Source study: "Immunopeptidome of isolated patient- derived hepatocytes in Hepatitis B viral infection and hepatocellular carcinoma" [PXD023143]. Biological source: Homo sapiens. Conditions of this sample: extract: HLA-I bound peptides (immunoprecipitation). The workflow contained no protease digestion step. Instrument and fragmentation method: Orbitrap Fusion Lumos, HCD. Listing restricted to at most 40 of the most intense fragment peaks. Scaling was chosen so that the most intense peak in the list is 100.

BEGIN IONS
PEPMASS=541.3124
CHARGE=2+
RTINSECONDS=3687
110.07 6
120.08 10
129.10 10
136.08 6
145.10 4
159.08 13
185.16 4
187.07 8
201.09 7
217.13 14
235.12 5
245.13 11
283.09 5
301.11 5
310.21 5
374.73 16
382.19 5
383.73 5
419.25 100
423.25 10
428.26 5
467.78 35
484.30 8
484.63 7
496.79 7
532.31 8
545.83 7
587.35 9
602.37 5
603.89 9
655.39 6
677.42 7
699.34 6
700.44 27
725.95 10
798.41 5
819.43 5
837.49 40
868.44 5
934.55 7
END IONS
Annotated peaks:
y5	587.35
y6 +L	700.44
y7 +H	837.49
y7²⁺	419.25
y8 +P	934.55
y8²⁺	467.78
b2 +FP	245.13
b3 +H	382.19
b8²⁺	496.79
y2-H2O	201.09
a2	217.13
prec-H2O²⁺	532.31
int PH	235.12
imm H	110.07
imm F	120.08
Suggested sequence: FPHLRVLEA - near certain
Modified residues: none
Molecular formula: C51H80N14O12
Mass error: +2.1 ppm
Intensity explained: 62%
Bonds covered: 5 of 8
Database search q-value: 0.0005
From protein: Peroxisomal N(1)-acetyl-spermine/spermidine oxidase (PAOX, Q6QHF9)
Residues: 38-46
Measured neutral mass: 1080.610 Da
Residues whose order the peaks leave open: R5-E8